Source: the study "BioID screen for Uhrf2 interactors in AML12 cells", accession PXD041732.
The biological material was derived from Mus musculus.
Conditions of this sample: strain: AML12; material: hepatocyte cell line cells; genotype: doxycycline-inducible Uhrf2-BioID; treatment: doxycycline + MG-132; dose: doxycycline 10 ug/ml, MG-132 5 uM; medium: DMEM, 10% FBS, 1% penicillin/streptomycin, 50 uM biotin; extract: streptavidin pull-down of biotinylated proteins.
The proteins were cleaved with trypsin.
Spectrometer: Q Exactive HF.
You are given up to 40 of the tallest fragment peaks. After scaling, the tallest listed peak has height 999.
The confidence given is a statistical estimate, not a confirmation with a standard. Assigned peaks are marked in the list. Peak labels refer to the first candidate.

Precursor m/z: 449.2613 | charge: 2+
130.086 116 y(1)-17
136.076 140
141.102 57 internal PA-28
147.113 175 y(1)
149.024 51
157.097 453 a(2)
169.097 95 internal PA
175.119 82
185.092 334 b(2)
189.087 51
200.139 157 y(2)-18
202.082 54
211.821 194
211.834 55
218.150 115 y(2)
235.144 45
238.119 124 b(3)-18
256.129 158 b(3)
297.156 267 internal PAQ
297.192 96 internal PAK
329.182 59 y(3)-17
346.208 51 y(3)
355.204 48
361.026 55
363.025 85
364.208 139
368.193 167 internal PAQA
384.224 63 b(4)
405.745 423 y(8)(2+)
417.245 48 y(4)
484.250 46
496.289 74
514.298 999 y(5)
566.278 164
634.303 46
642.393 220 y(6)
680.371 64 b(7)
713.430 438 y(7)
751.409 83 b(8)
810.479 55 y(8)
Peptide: SPAKPAQAK 0.99
PTMs: none
Mass error: +0.1 ppm
Intensity explained: 78%
Cleavages seen: 8 of 8
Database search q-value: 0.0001
Source protein: Treacle protein (Tcof1, O08784)
Taxon: Mus musculus
Measured neutral mass: 896.508 Da
Order taken from the database: none